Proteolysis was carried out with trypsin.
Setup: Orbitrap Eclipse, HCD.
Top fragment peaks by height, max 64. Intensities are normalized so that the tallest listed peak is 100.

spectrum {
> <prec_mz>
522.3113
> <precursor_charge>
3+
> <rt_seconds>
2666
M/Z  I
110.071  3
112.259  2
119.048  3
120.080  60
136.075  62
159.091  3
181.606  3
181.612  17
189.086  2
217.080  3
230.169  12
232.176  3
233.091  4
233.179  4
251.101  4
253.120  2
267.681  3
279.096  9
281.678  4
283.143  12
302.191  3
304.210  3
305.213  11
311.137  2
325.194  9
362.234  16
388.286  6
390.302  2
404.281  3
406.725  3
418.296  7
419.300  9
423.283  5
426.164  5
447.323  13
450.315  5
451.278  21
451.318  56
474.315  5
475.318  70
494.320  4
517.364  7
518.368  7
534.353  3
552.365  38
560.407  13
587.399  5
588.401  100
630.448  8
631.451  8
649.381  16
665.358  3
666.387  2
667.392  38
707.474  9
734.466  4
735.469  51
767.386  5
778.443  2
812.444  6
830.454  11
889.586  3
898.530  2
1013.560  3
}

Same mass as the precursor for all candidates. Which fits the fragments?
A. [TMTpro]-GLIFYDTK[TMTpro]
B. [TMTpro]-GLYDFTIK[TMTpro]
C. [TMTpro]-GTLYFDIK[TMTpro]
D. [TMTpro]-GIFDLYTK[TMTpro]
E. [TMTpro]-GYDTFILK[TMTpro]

A
The b and y ion matches total 10 for A, 3 for B, 2 for C, 5 for D and 2 for E.

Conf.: firm, 99%
Assignments: 588.401 b3, 475.318 b2, 136.075 imm(Y), 120.080 imm(F), 451.318 y1, 735.469 b4, 552.365 y2, 667.392 y3, 362.234 b1, 649.381 y3-H2O, 447.323 a2, 560.407 a3, 283.143 int. FY-CO, 830.454 y4, 305.213 cleaved tag, 279.096 int. YD, 707.474 a4, 325.194 y3-H2O^2, 812.444 y4-H2O, 426.164 int. FYD, 251.101 int. YD-CO, 1013.560 b6, 267.681 y2-H2O^2, 217.080 int. DT, 534.353 y2-H2O, 406.725 y4-H2O^2, 311.137 int. FY, 189.086 int. DT-CO, 898.530 b5